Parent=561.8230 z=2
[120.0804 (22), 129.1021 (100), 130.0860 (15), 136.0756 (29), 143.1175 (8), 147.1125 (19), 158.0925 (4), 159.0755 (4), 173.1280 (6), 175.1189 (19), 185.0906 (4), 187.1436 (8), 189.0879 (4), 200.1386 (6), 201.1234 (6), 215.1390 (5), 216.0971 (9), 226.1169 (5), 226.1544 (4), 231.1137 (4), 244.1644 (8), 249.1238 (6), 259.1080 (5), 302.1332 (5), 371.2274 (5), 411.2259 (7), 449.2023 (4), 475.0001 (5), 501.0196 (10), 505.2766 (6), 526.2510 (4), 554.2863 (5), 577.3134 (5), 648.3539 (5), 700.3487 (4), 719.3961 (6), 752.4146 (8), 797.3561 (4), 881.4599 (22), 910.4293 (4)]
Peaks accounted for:
129.1021	y1-H2O
136.0756	imm(Y)
881.4599	y7
147.1125	y1
130.0860	y1-NH3
752.4146	y6
411.2259	y3
505.2766	y8²⁺
371.2274	b3
526.2510	y4
Best hit: LKELIDTYK (confident, 99%)
Modifications: none
Molecular formula: C52H87N11O16
Precursor mass error: -1.6 ppm
Backbone bonds with an ion: 6 of 8
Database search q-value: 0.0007
Measured neutral mass: 1121.631 Da
Order taken from the database: T7-Y8

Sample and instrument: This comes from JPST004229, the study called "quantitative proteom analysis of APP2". This one is from Arabidopsis thaliana. Digestion protease: trypsin. Peptides were fragmented with HCD and the spectra were recorded on Orbitrap Exploris 480.